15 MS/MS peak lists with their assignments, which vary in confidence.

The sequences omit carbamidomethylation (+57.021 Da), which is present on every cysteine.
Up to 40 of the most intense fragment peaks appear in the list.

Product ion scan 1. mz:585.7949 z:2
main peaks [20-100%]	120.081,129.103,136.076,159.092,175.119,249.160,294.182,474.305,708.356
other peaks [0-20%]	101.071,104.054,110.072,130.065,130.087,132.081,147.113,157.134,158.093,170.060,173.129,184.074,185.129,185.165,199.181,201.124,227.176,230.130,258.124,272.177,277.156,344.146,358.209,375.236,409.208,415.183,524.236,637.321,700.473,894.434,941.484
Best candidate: LYWALDDFK - 0.99
Chemical formula: C58H79N11O15; Theoretical neutral mass: 1169.5757 Da; Bond coverage: 7 of 8; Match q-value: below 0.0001
Labelled peaks:
m/z 136.076: imm. Y
m/z 159.092: imm. W
m/z 249.160: a2
m/z 120.081: imm. F
m/z 129.103: y1-H2O
m/z 294.182: y2
m/z 708.356: y6
m/z 147.113: y1
m/z 894.434: y7
m/z 637.321: y5
m/z 258.124: internal-WA
m/z 524.236: y4
m/z 409.208: y3
m/z 157.134: internal-AL-CO
m/z 130.087: y1-NH3
m/z 185.129: internal-AL
m/z 344.146: internal-LDD
m/z 415.183: internal-ALDD
m/z 277.156: b2
m/z 230.130: internal-WA-CO

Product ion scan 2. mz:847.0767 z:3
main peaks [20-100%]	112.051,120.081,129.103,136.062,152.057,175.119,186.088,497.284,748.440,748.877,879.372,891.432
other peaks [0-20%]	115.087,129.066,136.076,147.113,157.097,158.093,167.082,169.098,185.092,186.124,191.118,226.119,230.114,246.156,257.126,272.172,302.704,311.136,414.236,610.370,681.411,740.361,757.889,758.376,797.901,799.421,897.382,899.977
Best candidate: RNTATS(ph)SVPSSGITSSSSAALPPQR - 0.35; else RNTAT(ph)SSVPSSGITSSSSAALPPQR - 0.25; else RNT(ph)ATSSVPSSGITSSSSAALPPQR - 0.20; else RNTATSS(ph)VPSSGITSSSSAALPPQR - 0.10
These differ only in where the modification sits.
Labelled peaks, taking the likeliest candidate:
m/z 497.284: y4
m/z 175.119: y1
m/z 879.372: b8-H2O
m/z 681.411: y6
m/z 897.382: b8
m/z 610.370: y5
m/z 158.093: y1-NH3
m/z 230.114: internal-SAA
m/z 758.376: b16-H3PO4 2+

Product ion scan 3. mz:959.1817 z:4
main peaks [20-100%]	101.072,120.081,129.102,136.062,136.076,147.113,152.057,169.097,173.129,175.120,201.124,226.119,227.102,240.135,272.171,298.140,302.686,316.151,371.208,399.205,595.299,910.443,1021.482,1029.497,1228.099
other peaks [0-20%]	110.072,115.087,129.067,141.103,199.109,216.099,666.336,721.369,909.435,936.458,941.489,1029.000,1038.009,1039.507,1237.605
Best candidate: GASPMAFDYNQVPPGFPPQSQIEGAQGTQS(ph)AGPHER - 0.30; else GASPMAFDYNQVPPGFPPQS(ph)QIEGAQGTQSAGPHER - 0.10; else GASPMAFDYNQVPPGFPPQSQIEGAQGT(ph)QSAGPHER - 0.10
These differ only in where the modification sits.
Labelled peaks, taking the likeliest candidate:
m/z 120.081: imm. F
m/z 175.120: y1
m/z 136.076: imm. Y
m/z 101.072: a2
m/z 399.205: internal-PPGF
m/z 1029.497: y20-H3PO4 2+ 13C
m/z 595.299: y5
m/z 226.119: internal-AGP
m/z 1021.482: y10-H3PO4
m/z 1228.099: y24-H3PO4 2+
m/z 1029.000: y20-H3PO4 2+
m/z 110.072: imm. H
m/z 216.099: b3
m/z 666.336: y6
m/z 129.067: b2

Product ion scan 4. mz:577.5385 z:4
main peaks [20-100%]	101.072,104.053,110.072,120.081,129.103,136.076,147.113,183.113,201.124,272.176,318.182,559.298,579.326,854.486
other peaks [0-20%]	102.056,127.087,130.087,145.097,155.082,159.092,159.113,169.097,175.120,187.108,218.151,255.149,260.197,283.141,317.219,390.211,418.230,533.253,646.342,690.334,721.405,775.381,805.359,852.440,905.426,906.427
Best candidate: KHVVTTSYVSPAMMELDAEAK - 0.90
Chemical formula: C100H163N25O33S2; Theoretical neutral mass: 2306.1287 Da; Bond coverage: 7 of 20; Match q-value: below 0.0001
Labelled peaks:
m/z 201.124: y2-NH3
m/z 104.053: imm. M
m/z 129.103: y1-H2O
m/z 110.072: imm. H
m/z 136.076: imm. Y
m/z 147.113: y1
m/z 130.087: y1-NH3
m/z 218.151: y2
m/z 646.342: y6
m/z 775.381: y7
m/z 102.056: imm. E
m/z 418.230: y4
m/z 906.427: y8
m/z 533.253: y5

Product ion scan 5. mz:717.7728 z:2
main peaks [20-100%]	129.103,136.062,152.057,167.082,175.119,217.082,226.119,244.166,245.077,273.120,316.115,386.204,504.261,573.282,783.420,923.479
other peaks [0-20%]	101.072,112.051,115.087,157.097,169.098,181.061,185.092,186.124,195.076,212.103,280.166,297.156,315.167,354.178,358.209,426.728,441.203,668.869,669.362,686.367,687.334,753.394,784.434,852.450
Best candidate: DEAAS(ph)PLS(ph)PTMR - 0.99
Chemical formula: C52H89N15O26P2S; Theoretical neutral mass: 1433.5299 Da; Bond coverage: 5 of 11; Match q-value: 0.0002
Labelled peaks:
m/z 245.077: b2
m/z 504.261: y4
m/z 217.082: a2
m/z 783.420: y7-H3PO4
m/z 175.119: y1
m/z 316.115: b3
m/z 573.282: y5-H3PO4
m/z 686.367: y6-H3PO4
m/z 441.203: y7 2+

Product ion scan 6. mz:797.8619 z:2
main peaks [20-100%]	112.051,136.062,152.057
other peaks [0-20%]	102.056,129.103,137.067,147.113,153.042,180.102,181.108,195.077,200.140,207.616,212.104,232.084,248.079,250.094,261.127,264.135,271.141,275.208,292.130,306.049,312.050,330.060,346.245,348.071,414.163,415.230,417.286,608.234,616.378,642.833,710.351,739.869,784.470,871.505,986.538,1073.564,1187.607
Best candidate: (ac)-S(ph)TPNSDSPAAQAAKK - 0.55; else (ac)-ST(ph)PNSDSPAAQAAKK - 0.35
These differ only in where the modification sits.
Labelled peaks, taking the likeliest candidate:
m/z 129.103: y1-H2O
m/z 784.470: y8
m/z 871.505: y9
m/z 642.833: y13 2+
m/z 417.286: y4
m/z 1073.564: y11
m/z 147.113: y1
m/z 275.208: y2
m/z 346.245: y3
m/z 986.538: y10
m/z 1187.607: y12
m/z 616.378: y6

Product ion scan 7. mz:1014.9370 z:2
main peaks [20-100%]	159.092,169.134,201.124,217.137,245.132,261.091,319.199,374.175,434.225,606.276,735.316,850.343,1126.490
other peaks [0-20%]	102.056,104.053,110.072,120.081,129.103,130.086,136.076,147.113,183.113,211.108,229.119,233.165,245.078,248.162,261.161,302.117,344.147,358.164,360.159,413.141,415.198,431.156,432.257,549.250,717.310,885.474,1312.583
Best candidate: LMEVEDWLYDEGDDATK - 0.99
Chemical formula: C88H129N19O34S; Theoretical neutral mass: 2027.8670 Da; Bond coverage: 12 of 16; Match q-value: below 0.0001
Labelled peaks:
m/z 217.137: a2
m/z 245.132: b2
m/z 374.175: b3
m/z 261.091: internal-ME
m/z 735.316: y7
m/z 850.343: y8
m/z 606.276: y6
m/z 1126.490: y10
m/z 201.124: internal-EV-CO
m/z 159.092: imm. W
m/z 434.225: y4
m/z 319.199: y3
m/z 229.119: internal-EV
m/z 360.159: internal-MEV
m/z 147.113: y1
m/z 431.156: internal-EDW
m/z 245.078: internal-ED
m/z 136.076: imm. Y
m/z 248.162: y2
m/z 717.310: b6
m/z 129.103: y1-H2O
m/z 344.147: internal-VED
m/z 104.053: imm. M
m/z 415.198: internal-DWL
m/z 211.108: internal-EV-H2O
m/z 358.164: internal-EVE
m/z 102.056: imm. E
m/z 130.086: y1-NH3
m/z 549.250: y5

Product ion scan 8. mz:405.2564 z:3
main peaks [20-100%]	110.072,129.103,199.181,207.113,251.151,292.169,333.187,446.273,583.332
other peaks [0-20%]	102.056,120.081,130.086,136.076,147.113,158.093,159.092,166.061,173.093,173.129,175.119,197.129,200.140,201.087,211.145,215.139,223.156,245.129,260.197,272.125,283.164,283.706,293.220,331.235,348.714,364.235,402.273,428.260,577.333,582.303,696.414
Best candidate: LKVGTLAEAAKL - 0.90
Chemical formula: C55H100N14O16; Theoretical neutral mass: 1212.7442 Da; Bond coverage: 3 of 11; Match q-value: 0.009
Labelled peaks:
m/z 260.197: y2
m/z 402.273: y4
m/z 102.056: imm. E
m/z 331.235: y3

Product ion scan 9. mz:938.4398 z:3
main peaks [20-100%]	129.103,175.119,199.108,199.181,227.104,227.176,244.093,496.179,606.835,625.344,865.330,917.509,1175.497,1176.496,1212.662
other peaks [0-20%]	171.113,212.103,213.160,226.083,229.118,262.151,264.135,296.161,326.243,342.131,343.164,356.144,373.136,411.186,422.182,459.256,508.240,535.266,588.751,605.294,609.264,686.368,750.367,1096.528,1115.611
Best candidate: SSTAKS(ph)PPPPTDPEEPPTPSSIGTSIR - 0.30; else S(ph)STAKSPPPPTDPEEPPTPSSIGTSIR - 0.15; else SS(ph)TAKSPPPPTDPEEPPTPSSIGTSIR - 0.05
These differ only in where the modification sits.
Labelled peaks, taking the likeliest candidate:
m/z 606.835: y12 2+
m/z 1212.662: y12
m/z 917.509: y9
m/z 175.119: y1
m/z 1115.611: y11
m/z 605.294: internal-PPPPTD
m/z 356.144: internal-PEE
m/z 411.186: internal-PPTD
m/z 296.161: internal-PPT
m/z 508.240: internal-PPPTD
m/z 342.131: internal-DPE
m/z 459.256: y9 2+

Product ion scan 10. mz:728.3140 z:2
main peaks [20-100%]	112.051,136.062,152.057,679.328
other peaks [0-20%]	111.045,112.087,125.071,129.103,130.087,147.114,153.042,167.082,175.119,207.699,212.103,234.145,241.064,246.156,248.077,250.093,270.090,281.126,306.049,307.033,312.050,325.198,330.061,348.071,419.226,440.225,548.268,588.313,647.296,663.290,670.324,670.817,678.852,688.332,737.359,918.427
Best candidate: RVS(ph)DSNEGPSATR - 0.90
Chemical formula: C53H91N20O26P; Theoretical neutral mass: 1454.6151 Da; Bond coverage: 3 of 12; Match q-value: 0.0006
Labelled peaks:
m/z 679.328: precursor-H3PO4 2+
m/z 175.119: y1
m/z 440.225: b4-H3PO4
m/z 918.427: y9
m/z 588.313: y6
m/z 112.087: imm. R-NH3
m/z 325.198: b3-H3PO4

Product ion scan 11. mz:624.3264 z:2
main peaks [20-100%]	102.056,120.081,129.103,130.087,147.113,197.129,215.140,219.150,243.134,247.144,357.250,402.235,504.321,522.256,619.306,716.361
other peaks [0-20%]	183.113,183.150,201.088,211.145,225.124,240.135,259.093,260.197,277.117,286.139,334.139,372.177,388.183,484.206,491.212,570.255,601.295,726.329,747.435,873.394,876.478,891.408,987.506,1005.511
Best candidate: ELEEKDFPLK - 0.99
Chemical formula: C57H90N12O19; Theoretical neutral mass: 1246.6445 Da; Bond coverage: 7 of 9; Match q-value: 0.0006
Labelled peaks:
m/z 215.140: a2
m/z 129.103: y1-H2O
m/z 120.081: imm. F
m/z 147.113: y1
m/z 357.250: y3
m/z 130.087: y1-NH3
m/z 504.321: y4
m/z 102.056: a1
m/z 243.134: b2
m/z 726.329: b6-H2O
m/z 183.150: internal-PL-CO
m/z 873.394: b7-H2O
m/z 225.124: b2-H2O
m/z 260.197: y2
m/z 876.478: y7
m/z 891.408: b7
m/z 211.145: internal-PL
m/z 747.435: y6
m/z 259.093: internal-EE
m/z 372.177: b3
m/z 987.506: y8-H2O

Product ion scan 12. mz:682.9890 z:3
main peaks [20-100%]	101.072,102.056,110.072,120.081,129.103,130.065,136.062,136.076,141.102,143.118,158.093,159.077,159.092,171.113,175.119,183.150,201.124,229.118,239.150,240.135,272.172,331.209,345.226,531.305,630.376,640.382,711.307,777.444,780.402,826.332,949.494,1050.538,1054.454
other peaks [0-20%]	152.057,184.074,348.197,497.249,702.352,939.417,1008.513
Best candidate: QKTWGTS(ph)QTGDFVWAVR - 0.70; else QKT(ph)WGTSQTGDFVWAVR - 0.15; else QKTWGT(ph)SQTGDFVWAVR - 0.15
These differ only in where the modification sits.
Labelled peaks, taking the likeliest candidate:
m/z 531.305: y4
m/z 175.119: y1
m/z 120.081: b2-H2O 2+
m/z 777.444: y6
m/z 630.376: y5
m/z 949.494: y8
m/z 345.226: y3
m/z 101.072: a1
m/z 240.135: b2-NH3
m/z 1050.538: y9
m/z 159.092: imm. W
m/z 143.118: internal-AV-CO
m/z 171.113: internal-AV
m/z 159.077: internal-GT
m/z 158.093: y1-NH3
m/z 239.150: b2-H2O
m/z 702.352: b6

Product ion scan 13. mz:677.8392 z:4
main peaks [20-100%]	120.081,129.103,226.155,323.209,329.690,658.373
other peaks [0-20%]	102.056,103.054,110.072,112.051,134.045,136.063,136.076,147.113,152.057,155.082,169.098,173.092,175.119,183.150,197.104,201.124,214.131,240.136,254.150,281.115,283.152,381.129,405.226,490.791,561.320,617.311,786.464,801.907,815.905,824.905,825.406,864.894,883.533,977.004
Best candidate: GRS(ph)PSETGFISRFPEPPKPGVMVR - 0.90
Chemical formula: C117H187N34O36PS; Theoretical neutral mass: 2707.3306 Da; Bond coverage: 8 of 23; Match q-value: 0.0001
Labelled peaks:
m/z 120.081: imm. F
m/z 658.373: y6
m/z 226.155: internal-PK
m/z 323.209: internal-PPK
m/z 329.690: y6 2+
m/z 815.905: b15-H3PO4 2+
m/z 175.119: y1
m/z 864.894: b15 2+
m/z 490.791: y9 2+
m/z 561.320: y5
m/z 283.152: b3-H3PO4
m/z 381.129: b3
m/z 155.082: internal-PG
m/z 102.056: imm. E
m/z 786.464: y7
m/z 254.150: internal-PGV
m/z 201.124: internal-IS
m/z 405.226: y3
m/z 977.004: b18-H3PO4 2+
m/z 214.131: b2
m/z 197.104: b2-NH3

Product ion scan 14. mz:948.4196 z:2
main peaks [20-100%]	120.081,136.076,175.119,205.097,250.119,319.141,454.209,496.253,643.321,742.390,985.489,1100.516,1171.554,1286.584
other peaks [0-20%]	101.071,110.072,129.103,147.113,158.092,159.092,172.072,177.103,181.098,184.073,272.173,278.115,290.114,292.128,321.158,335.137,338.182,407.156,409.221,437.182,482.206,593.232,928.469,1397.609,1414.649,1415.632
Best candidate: FGNYQDADGWVFSAYR - 0.99
Chemical formula: C88H114N22O26; Theoretical neutral mass: 1894.8275 Da; Bond coverage: 14 of 15; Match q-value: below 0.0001
Labelled peaks:
m/z 120.081: imm. F
m/z 985.489: y8
m/z 319.141: b3
m/z 136.076: imm. Y
m/z 643.321: y5
m/z 742.390: y6
m/z 175.119: y1
m/z 1286.584: y11
m/z 496.253: y4
m/z 205.097: b2
m/z 1100.516: y9
m/z 1171.554: y10
m/z 454.209: a4
m/z 250.119: internal-NY-CO
m/z 338.182: y2
m/z 928.469: y7
m/z 159.092: imm. W
m/z 482.206: b4
m/z 177.103: a2
m/z 292.128: internal-YQ
m/z 1414.649: y12
m/z 321.158: y2-NH3
m/z 409.221: y3
m/z 278.115: internal-NY
m/z 335.137: internal-GNY
m/z 1397.609: y12-NH3
m/z 101.071: imm. Q
m/z 158.092: y1-NH3
m/z 172.072: internal-GN
m/z 593.232: b5-NH3
m/z 407.156: internal-YQD

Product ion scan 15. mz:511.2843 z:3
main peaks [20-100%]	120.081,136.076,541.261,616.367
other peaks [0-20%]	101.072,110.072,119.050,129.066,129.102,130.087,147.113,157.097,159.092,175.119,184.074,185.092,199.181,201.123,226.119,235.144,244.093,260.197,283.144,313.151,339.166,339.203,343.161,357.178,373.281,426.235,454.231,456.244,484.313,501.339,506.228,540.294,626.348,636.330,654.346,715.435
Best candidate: SPQIDIYVDQLLK - 0.99
Chemical formula: C70H114N16O22; Theoretical neutral mass: 1530.8294 Da; Bond coverage: 11 of 12; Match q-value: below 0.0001
Labelled peaks:
m/z 136.076: imm. Y
m/z 541.261: b5
m/z 616.367: y5
m/z 244.093: internal-DQ
m/z 101.072: imm. Q
m/z 715.435: y6
m/z 357.178: internal-QID
m/z 226.119: internal-PQ
m/z 343.161: internal-VDQ
m/z 260.197: y2
m/z 454.231: internal-PQID
m/z 147.113: y1
m/z 129.102: y1-H2O
m/z 654.346: b6
m/z 130.087: y1-NH3
m/z 426.235: b4
m/z 313.151: b3
m/z 339.203: internal-PQI
m/z 501.339: y4
m/z 456.244: internal-VDQL
m/z 626.348: a6
m/z 157.097: a2
m/z 636.330: b6-H2O
m/z 484.313: y4-NH3
m/z 373.281: y3
m/z 185.092: b2
m/z 506.228: internal-YVDQ

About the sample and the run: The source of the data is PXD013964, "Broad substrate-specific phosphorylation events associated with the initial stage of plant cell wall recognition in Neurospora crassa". In terms of species, the sample is from Neurospora crassa. The digesting enzyme was trypsin. Instrument of acquisition: Q Exactive.